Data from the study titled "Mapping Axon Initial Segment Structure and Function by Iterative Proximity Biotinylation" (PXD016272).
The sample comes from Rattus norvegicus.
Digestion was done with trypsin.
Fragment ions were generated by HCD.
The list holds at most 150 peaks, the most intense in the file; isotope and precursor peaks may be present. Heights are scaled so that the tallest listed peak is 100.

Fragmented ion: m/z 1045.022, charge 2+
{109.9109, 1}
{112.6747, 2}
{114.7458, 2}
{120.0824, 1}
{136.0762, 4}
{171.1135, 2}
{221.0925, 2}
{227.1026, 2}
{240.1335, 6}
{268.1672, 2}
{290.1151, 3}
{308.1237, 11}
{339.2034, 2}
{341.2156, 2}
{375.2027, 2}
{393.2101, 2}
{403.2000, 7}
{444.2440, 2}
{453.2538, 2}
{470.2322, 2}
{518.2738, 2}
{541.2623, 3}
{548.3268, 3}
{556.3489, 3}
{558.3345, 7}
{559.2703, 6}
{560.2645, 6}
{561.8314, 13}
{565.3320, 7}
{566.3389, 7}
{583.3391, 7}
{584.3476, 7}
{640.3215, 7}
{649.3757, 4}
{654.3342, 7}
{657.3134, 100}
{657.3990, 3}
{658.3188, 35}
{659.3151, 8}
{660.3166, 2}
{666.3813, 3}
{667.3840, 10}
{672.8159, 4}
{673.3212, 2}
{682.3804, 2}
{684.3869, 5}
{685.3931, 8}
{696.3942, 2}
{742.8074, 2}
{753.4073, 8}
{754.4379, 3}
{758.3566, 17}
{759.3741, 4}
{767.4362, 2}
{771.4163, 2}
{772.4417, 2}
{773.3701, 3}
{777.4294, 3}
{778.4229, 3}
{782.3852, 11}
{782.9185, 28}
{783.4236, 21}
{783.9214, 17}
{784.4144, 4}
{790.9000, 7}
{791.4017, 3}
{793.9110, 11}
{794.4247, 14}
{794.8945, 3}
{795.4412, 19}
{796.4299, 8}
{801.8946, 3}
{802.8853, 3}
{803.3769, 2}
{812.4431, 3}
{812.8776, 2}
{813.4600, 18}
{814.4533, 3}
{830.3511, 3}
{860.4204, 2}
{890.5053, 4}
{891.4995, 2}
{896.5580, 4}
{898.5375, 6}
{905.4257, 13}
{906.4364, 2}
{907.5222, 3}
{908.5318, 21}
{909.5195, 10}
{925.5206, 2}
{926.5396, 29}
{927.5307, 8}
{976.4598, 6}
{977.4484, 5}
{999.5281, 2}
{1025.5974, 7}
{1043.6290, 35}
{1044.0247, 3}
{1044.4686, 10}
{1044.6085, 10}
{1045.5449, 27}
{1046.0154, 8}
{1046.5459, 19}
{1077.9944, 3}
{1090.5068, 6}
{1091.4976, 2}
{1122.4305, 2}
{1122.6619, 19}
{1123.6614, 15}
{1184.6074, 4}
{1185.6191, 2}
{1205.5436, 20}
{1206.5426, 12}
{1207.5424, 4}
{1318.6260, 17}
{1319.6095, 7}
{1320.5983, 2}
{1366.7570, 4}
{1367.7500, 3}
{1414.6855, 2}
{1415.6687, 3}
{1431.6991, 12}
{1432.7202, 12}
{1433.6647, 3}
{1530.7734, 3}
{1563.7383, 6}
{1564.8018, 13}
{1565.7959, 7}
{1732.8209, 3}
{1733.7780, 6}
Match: VASVSDVLLDNAFTPPC[+57.0215]QR [very strong]
Elemental formula: C90H145N25O30S | Theoretical neutral mass: 2088.0310 Da | Intensity explained: 32% | Cleavages seen: 13 of 18 | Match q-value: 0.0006 | Species: Rattus norvegicus | Neutral mass: 2088.029 Da | Peptide ends: one end was not made by the enzyme
Ions assigned: Imm-F at 120.0824; b2 at 171.1135; b3-H2O at 240.1335; b4-H2O at 339.2034; b5 at 444.2440; b6-H2O at 541.2623; b6 at 559.2703; y4 at 560.2645; b7-H2O at 640.3215; y5 at 657.3134; y5 iso1 at 658.3188; b8-H2O at 753.4073; y6 at 758.3566; b8 at 771.4163; y7 at 905.4257; y7 iso1 at 906.4364; y8 at 976.4598; b10 at 999.5281; y9 at 1090.5068; b12 at 1184.6074; b12 iso1 at 1185.6191; y10 at 1205.5436; y10 iso1 at 1206.5426; y10 iso2 at 1207.5424; y11 at 1318.6260; y12-NH3 at 1414.6855; y12 at 1431.6991; b14 at 1432.7202; y13 at 1530.7734; y15 at 1732.8209